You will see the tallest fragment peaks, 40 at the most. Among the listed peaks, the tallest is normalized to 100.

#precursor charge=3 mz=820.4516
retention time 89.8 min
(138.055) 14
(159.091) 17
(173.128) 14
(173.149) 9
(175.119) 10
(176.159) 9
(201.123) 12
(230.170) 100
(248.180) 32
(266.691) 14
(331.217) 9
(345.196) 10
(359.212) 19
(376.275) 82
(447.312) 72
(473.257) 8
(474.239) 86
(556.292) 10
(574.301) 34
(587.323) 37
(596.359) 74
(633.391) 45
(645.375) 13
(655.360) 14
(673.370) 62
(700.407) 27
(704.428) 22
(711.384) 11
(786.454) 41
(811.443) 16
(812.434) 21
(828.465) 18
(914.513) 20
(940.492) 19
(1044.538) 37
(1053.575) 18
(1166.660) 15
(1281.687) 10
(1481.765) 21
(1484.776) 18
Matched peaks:
- y1 +K[TMT6plex], 376.28
- y2++ +R, 266.69
- y4 +GD, 704.43
- y17++, 914.51
- b1 +[TMT6plex]-T, 331.22
- intact tag, 230.17
Best candidate: [TMT6plex]-TPGM[Oxidation]EGAGVVVAVGEGVGDRK[TMT6plex]
Match probability: 25%
Not ruled out: [TMT6plex]-TP[Oxidation]GMEGAGVVVAVGEGVGDRK[TMT6plex] - 25%; [TMT6plex]-EGTDQELAK[TMT6plex]LRGQEAAQR as its M+1 isotope - 10%

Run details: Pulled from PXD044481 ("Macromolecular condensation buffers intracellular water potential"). The sample was obtained from Mus musculus. Recorded for this sample: material: primary lung fibroblasts; tmt channels: control, hypoosmotic, hyperosmotic, low temperature, high temperature (duplicates) mixed in one run. The protein sample was treated with trypsin for digestion. Measured on Q Exactive (HCD).